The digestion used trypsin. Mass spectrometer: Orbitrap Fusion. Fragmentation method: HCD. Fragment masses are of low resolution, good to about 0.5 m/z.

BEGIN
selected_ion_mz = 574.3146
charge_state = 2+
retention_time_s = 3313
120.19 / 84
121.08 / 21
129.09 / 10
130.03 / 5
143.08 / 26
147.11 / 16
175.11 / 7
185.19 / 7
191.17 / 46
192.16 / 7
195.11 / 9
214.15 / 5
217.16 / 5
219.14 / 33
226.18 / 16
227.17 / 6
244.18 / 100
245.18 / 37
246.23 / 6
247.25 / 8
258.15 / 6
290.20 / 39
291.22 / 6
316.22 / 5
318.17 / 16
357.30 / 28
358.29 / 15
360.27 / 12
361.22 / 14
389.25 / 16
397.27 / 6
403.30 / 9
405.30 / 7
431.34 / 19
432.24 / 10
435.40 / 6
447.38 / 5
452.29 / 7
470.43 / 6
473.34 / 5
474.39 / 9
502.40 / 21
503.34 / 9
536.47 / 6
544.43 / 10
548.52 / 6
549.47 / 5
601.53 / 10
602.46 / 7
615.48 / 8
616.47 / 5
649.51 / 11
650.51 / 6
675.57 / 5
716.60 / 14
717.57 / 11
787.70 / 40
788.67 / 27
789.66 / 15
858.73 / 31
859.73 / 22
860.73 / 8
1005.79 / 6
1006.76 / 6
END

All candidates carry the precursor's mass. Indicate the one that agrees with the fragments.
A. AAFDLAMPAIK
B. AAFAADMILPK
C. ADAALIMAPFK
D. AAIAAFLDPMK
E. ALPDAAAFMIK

B: AAFAADMILPK. b and y ions with a match: 7 for A, 15 for B, 2 for C, 4 for D and 3 for E.

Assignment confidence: near certain
Interpreted peaks: {"120.19": "imm(F)", "129.09": "y1-H2O", "143.08": "b2", "147.11": "y1", "226.18": "y2-H2O", "244.18": "y2", "290.20": "b3", "357.30": "y3", "361.22": "b4", "452.29": "y4-H2O", "470.43": "y4", "601.53": "y5", "787.70": "y7", "858.73": "y8"}